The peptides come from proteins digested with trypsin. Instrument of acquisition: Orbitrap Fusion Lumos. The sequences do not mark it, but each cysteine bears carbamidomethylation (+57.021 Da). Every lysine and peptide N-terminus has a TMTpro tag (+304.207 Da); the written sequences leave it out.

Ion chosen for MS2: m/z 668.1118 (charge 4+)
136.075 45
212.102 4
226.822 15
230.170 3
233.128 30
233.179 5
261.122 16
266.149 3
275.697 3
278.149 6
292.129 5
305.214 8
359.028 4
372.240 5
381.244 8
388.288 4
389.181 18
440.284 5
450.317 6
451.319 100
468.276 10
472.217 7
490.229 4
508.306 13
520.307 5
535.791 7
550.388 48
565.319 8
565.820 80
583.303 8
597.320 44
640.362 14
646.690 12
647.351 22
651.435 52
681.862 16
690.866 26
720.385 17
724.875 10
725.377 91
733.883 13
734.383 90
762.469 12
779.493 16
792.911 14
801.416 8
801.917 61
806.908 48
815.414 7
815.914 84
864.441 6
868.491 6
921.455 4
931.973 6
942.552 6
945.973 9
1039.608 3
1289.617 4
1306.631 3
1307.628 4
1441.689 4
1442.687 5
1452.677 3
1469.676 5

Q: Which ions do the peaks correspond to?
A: y1 +K = 451.32, y2 +V = 550.39, y2(2+) = 275.70, y3 +T = 651.44, y4 +Q = 779.49, y5 +Y = 942.55, y6 +P = 1039.61, y6(2+) = 520.31, b1 +Y = 468.28, b2 +D = 583.30, b3(2+) +K = 508.31, b4(2+) +D = 565.82, b5(2+) +Y = 647.35, b6(2+) +S = 690.87, b7(2+) +S = 734.38, b8(2+) +Y = 815.91, b9(2+) +P = 864.44, b10(2+) +Y = 945.97, y4-NH3 = 762.47, y4-H2O(2+) = 381.24, b6-H2O(2+) = 681.86, b7-H2O(2+) = 725.38, b8-H2O(2+) = 806.91, a1 = 440.28, int YP-CO = 233.13, int YP = 261.12, int YQ = 292.13, int PYQ = 389.18, int PYQT = 490.23, immonium Y = 136.08, tag ion = 305.21

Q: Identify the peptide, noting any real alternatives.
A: {"YDKDYSSYPYQTVK": "99%"}

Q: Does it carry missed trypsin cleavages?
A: The number of missed sites is 1: after K3.

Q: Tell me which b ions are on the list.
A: b1, b2, b3, b4, b5, b6, b7, b8, b9 and b10.